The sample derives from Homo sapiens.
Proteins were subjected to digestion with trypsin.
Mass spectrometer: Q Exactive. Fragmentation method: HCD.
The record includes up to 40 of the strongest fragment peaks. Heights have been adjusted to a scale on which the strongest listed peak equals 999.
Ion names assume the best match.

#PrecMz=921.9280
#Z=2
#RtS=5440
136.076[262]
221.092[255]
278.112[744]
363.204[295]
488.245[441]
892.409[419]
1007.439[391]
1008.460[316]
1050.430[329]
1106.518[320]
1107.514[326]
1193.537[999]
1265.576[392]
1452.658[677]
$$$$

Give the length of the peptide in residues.
The peptide has 17 residues.

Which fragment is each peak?
488.25 y4, 892.41 y7 +FEQ, 1007.44 y8 +D, 1106.52 y9 +V, 1193.54 y10 +S, 221.09 b2 +YG, 278.11 b3 +G, 1452.66 b14, 136.08 imm(Y), 1107.51 y9 13C

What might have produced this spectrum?
YGGISTASVDFEQPTRD
Estimated confidence: near certain

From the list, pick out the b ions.
b2, b3 and b14.

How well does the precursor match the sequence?
Referenced to the computed m/z of 921.9289, the error is -0.9 ppm.

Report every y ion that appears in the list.
y4, y7, y8, y9 and y10.